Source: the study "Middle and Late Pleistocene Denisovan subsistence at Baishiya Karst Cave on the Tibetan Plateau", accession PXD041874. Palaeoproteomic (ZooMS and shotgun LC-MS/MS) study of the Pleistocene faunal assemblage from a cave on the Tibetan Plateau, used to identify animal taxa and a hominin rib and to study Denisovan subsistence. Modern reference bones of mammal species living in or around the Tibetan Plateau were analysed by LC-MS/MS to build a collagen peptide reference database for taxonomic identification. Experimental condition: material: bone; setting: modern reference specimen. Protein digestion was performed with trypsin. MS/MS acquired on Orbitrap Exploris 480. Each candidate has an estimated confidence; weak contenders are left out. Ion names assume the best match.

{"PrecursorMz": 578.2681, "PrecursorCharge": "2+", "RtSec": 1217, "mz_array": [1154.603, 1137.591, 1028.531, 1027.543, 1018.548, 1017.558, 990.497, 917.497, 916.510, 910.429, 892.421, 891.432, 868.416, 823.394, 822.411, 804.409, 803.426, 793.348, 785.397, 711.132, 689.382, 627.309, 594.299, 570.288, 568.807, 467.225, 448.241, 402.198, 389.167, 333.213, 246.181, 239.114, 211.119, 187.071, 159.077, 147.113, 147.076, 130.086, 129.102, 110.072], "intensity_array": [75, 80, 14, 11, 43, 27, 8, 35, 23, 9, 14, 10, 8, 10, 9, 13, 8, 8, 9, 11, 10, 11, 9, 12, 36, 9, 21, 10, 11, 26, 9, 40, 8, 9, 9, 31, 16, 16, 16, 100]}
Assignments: y2 at 147.08 | a2 at 159.08 | b2 at 187.07 | y5 at 402.20 | y7 at 570.29 | y8 at 627.31 | b10-18 at 793.35 | y11 at 868.42
Interpretation: GETGPSGPAGPTGA
Confidence: 90%
Other contenders: none
Chemical formula: C47H74N14O20
Calculated monoisotopic mass: 1154.5204 Da
Precursor error: +1.1 ppm
Bonds covered: 6 of 13
Neutral mass: 1154.522 Da
Stretches of unproven order: G1-E2, G4-S6, P8-A9, G10-T12, G13-A14